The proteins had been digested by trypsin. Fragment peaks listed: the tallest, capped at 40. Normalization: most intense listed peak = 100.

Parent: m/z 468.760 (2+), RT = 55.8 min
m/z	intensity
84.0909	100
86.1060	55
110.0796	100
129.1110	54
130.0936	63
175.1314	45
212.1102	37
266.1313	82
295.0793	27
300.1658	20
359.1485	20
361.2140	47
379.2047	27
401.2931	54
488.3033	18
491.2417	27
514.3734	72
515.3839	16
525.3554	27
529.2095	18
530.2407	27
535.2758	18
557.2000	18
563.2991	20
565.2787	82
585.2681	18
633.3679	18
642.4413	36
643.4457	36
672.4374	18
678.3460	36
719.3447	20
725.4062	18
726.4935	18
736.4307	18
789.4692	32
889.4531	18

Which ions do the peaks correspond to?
[(401.2931, "y3+"), (514.3734, "y4+"), (789.4692, "y6+"), (295.0793, "b2+")]

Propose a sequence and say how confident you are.
M(ox)M(ox)QILIR - 99%

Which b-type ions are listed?
b2.

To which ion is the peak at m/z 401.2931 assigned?
The ion at m/z 401.2931 is y3+, corresponding to the last 3 residues (LIR), charge 1+.

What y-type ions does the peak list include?
y3, y4 and y6.

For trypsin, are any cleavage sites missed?
No, none.